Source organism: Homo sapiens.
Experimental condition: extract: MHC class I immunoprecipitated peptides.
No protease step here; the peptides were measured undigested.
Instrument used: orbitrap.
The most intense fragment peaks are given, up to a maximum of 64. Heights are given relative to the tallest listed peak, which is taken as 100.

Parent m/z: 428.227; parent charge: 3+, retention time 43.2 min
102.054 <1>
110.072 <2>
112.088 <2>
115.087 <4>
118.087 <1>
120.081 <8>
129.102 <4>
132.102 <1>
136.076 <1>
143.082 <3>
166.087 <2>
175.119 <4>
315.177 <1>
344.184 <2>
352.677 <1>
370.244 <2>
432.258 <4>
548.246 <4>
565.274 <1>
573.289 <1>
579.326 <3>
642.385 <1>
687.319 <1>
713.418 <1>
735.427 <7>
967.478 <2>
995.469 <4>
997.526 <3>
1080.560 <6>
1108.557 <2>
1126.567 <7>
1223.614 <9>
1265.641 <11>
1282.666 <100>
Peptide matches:
#1 REFDRFGSIR	0.99
Mods: none | Theoretical neutral mass: 1281.6578 Da | Matched intensity: 77% | Cleavages seen: 7 of 9 | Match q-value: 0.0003 | Protein's organism: Homo sapiens | Observed mass: 1281.659 Da | Residues whose order the peaks leave open: F3-D4, G7-S8
Assigned peaks: 175.119 y1; 432.258 y4; 579.326 y5; 735.427 y6; 997.526 y8; 1126.567 y9; 548.246 b4; 352.677 b5++; 995.469 b8; 1108.557 b9; 687.319 b5-NH3; 967.478 a8; 1080.560 a9; 1282.666 parent; 102.054 imm. E; 112.088 imm. R-NH3; 120.081 imm. F